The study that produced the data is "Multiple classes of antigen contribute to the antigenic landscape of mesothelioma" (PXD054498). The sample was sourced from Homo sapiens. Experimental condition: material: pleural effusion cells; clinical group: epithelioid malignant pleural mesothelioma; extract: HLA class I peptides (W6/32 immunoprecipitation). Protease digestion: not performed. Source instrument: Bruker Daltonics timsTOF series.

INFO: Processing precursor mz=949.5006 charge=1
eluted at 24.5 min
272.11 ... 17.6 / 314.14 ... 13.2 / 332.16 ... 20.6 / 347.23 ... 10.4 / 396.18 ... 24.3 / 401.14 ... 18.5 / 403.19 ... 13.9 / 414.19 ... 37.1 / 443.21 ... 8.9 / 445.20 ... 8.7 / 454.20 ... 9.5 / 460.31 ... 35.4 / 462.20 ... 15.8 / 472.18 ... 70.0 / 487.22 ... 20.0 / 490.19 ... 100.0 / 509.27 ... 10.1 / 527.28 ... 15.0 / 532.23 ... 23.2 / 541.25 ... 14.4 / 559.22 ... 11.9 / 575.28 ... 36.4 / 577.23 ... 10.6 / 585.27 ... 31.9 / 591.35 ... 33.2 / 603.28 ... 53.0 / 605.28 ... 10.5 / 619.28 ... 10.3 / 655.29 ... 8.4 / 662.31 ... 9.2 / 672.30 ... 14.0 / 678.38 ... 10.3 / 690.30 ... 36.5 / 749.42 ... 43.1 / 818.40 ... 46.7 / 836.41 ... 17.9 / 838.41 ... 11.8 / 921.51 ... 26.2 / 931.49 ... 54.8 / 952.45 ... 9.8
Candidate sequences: {"AEASMISKL": "99%"}
PTMs: none
Monoisotopic mass: 948.4950 Da
Precursor mass error: -1.8 ppm
Matched intensity: 65%
Backbone bonds with an ion: 7 of 8
Stretches of unproven order: A1-E2
Ions assigned: 332.16 SMI internal, 347.23 y3, 403.19 ASMI internal, 460.31 y4, 462.20 a5, 472.18 b5-H2O, 490.19 b5, 575.28 a6, 585.27 b6-H2O, 591.35 y5, 603.28 b6, 662.31 a7, 672.30 b7-H2O, 678.38 y6, 690.30 b7, 749.42 y7, 818.40 b8, 931.49 precursor-H2O